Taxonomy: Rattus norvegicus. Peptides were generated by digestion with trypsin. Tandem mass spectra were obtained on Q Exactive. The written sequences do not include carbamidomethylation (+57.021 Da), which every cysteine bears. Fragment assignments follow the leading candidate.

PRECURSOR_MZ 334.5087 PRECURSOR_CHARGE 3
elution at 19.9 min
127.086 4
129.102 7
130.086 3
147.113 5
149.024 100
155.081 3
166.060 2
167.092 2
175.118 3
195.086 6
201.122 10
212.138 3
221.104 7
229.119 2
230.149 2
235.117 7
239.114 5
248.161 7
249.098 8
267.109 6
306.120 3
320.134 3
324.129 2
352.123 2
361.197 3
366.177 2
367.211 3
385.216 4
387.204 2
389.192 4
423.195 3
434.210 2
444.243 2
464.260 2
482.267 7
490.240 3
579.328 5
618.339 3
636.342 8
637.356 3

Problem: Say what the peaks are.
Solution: y1 = 147.113, y2 = 248.161, y3 = 385.216, y4 = 482.267, y5 = 579.328, y6 = 636.342, y7^2 = 387.204, b2 = 229.119, b3 = 366.177, b4 = 423.195, y1-H2O = 129.102, y1-NH3 = 130.086, y2-H2O = 230.149, y3-H2O = 367.211, y4-H2O = 464.260, y6-H2O = 618.339, a2 = 201.122, internal EHG-H2O = 306.120, internal EHG = 324.129, internal HGPP = 389.192

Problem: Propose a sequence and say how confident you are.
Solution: VEHGPPHTK
Estimated confidence: firm, 99%
Other candidates: n/a

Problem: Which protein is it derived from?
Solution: Solute carrier family 12 member 7 (Slc12a7, Q5RK27), residues 680 to 688.

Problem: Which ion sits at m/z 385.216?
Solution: Ion y3 is the peak at m/z 385.216: the last 3 residues (HTK), charge 1+.

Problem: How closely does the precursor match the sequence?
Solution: Since the calculated m/z is 334.5103, the error works out to -4.7 ppm.